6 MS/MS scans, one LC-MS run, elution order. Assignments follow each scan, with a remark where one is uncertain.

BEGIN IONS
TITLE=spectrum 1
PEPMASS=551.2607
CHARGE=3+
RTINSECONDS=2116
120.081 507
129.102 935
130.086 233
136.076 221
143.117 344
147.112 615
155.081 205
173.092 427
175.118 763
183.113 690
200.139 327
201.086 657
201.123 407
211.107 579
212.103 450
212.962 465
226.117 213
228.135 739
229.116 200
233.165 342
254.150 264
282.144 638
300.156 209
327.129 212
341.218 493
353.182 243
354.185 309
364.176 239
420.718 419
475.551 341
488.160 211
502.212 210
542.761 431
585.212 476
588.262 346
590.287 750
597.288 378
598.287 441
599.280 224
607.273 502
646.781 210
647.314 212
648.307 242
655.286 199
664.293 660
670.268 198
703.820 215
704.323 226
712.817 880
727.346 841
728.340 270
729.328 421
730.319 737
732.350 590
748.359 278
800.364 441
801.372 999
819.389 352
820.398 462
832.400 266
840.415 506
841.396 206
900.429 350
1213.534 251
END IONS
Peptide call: none found
Observed mass: 1650.760 Da

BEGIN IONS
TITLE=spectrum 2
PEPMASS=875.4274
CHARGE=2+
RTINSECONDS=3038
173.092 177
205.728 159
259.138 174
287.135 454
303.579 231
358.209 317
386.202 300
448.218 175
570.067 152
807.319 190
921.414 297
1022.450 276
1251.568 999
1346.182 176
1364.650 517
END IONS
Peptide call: TANVLTQTC(+71.04)GLQ(+0.98)TGDR
Est. probability: 85%
Observed mass: 1748.840 Da
What each peak is:
mz,ion
173.092,b2
259.138,a3
287.135,b3
358.209,a4
386.202,b4
448.218,y4
921.414,y8
1022.450,y9
1251.568,y11
1364.650,y12

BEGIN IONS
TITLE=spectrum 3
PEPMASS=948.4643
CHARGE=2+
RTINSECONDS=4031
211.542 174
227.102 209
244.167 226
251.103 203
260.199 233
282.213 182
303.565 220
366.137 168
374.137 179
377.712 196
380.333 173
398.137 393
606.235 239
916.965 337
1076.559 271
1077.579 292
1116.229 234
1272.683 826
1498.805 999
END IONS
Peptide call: SYM(+15.99)PEPVTVTWNSGALK
Est. probability: 90%
Observed mass: 1894.914 Da
What each peak is:
mz,ion
227.102,internal-PE
251.103,b2
260.199,y2
374.137,internal-M(+15.99)PE
398.137,b3
1076.559,y10
1272.683,y12
1498.805,y14

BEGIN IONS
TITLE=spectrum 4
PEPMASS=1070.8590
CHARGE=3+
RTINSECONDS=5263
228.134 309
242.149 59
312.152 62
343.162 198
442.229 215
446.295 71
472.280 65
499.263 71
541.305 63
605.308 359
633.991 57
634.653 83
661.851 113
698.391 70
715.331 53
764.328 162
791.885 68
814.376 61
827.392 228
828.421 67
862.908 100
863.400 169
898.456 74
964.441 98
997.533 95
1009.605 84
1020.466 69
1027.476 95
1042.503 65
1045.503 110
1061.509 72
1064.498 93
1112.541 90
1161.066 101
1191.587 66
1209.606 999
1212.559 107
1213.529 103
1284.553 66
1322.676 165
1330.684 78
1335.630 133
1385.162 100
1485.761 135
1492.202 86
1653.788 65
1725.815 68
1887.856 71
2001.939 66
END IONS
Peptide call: NLDVVFMAHPSQEN(+0.98)AAYLPDVAEHDVTVK
Est. probability: 70%
Alternative assignments: NLDVVFMAHPSQ(+0.98)ENAAYLPDVAEHDVTVK (prob. 15%); NLDVVFMAHPSQENAAYLPDVAEHDVTVK picked at isotope +1 (prob. 5%)
A deamidated peptide is hard to tell from a heavier isotope of the unmodified one.
Observed mass: 3209.555 Da
What each peak is under the best match:
mz,ion
228.134,b2
312.152,internal-PDV
343.162,b3
442.229,b4
446.295,y4
499.263,y9++
541.305,b5
605.308,y11++
661.851,y12++
698.391,y6
863.400,b16++
898.456,y8
997.533,y9
1112.541,y10
1161.066,y21++
1191.587,y11-H2O
1209.606,y11
1322.676,y12
1335.630,y24++
1385.162,y25++
1485.761,y13
1492.202,y27++
1725.815,b16
2001.939,b18

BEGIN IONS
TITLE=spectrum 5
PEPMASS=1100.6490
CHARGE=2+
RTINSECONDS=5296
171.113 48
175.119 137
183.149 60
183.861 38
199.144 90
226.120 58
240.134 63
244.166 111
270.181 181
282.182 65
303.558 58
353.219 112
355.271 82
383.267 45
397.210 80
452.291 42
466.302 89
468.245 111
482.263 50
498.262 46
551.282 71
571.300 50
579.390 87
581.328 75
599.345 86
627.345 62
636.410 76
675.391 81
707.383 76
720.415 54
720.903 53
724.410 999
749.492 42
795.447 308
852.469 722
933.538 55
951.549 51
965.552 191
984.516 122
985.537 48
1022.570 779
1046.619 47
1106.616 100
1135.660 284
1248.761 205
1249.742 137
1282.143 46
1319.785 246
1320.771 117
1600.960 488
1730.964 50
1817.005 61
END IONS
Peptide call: VVALSEPALALLGLGAPPAAAAAR picked at isotope +1
Est. probability: 99%
Observed mass: 2199.283 Da (M+1 peak)
What each peak is:
mz,ion
171.113,internal-VA
175.119,y1
199.144,b2
226.120,internal-GAP
240.134,internal-PAA
270.181,b3
282.182,internal-PAL
353.219,internal-PALA
355.271,a4
383.267,b4
452.291,b5-H2O
466.302,internal-PALAL
579.390,internal-PALALL
581.328,b6-H2O
599.345,b6
707.383,y8-NH3
724.410,y8
795.447,y9
852.469,y10
933.538,b10-H2O
951.549,b10
965.552,y11
1022.570,y12
1046.619,b11-H2O
1135.660,y13
1319.785,y15
1600.960,y18

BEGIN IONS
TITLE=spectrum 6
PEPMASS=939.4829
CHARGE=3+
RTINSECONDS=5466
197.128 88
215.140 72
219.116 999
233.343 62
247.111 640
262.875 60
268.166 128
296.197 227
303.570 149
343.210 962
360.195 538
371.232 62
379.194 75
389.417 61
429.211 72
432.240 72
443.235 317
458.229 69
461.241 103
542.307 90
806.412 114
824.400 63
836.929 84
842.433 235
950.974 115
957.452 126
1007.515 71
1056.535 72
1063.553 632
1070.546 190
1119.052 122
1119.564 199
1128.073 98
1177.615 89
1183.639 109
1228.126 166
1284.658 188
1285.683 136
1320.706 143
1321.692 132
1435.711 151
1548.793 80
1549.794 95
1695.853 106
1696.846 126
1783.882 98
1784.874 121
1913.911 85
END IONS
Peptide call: M(+15.99)VLTVEPGIYFIDHLLDEALADPAR picked at isotope +2
Est. probability: 99%
Observed mass: 2815.427 Da (M+2 peak)
What each peak is:
mz,ion
197.128,internal-LT-H2O
215.140,internal-LT
219.116,a2
247.111,b2
268.166,internal-PGI
296.197,b3-CH4SO
343.210,y3
360.195,b3
443.235,b4-H2O
458.229,y4
461.241,b4
542.307,b5-H2O
842.433,y8
957.452,y9
1063.553,y19++
1070.546,y10
1119.052,y20-H2O++
1119.564,b10
1128.073,y20++
1177.615,y21++
1183.639,y11
1228.126,y22++
1284.658,y23++
1320.706,y12
1435.711,y13
1548.793,y14
1549.794,y14 iso1
1695.853,y15
1696.846,y15 iso1

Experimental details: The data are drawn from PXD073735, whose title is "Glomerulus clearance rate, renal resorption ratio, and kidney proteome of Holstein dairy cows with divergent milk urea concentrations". Sample: Bos taurus. Sample conditions: strain: German Holstein; material: kidney cortex and medulla; medium: total mixed ration, 15% crude protein. The digest was prepared with trypsin. The experiment used Q Exactive HF as its mass spectrometer.